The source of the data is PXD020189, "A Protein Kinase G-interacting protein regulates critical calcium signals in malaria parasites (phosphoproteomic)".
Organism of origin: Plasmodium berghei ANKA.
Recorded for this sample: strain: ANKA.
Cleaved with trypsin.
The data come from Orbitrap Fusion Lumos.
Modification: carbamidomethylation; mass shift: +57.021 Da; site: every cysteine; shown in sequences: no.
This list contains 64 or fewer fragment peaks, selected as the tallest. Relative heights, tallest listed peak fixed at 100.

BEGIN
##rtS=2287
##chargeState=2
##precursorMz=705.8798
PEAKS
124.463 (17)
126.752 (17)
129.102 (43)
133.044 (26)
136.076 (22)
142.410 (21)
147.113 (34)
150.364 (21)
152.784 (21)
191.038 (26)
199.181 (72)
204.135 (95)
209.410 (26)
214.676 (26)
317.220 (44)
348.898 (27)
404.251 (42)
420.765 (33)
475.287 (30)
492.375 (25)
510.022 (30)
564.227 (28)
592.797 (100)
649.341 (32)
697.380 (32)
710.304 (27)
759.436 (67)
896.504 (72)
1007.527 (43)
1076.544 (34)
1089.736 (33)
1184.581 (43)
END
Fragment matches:
* 129.102 = y1-H2O
* 133.044 = C(cam) immonium
* 147.113 = y1
* 199.181 = a2
* 204.135 = y2
* 317.220 = y3
* 404.251 = y4
* 475.287 = y5
* 592.797 = y11++
* 649.341 = y12++
* 759.436 = y8
* 896.504 = y9
* 1076.544 = b10-H2O
* 1184.581 = y11
Peptide call: IICQHGNIASLGK (99%)
Mods: only the fixed ones; Mass error: +0.1 ppm; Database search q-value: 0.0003; Source protein: Eukaryotic translation initiation factor 3 subunit A (PBANKA_1428700, A0A509AUK4); Location: 77-89; Taxon: Plasmodium berghei; Measured neutral mass: 1409.745 Da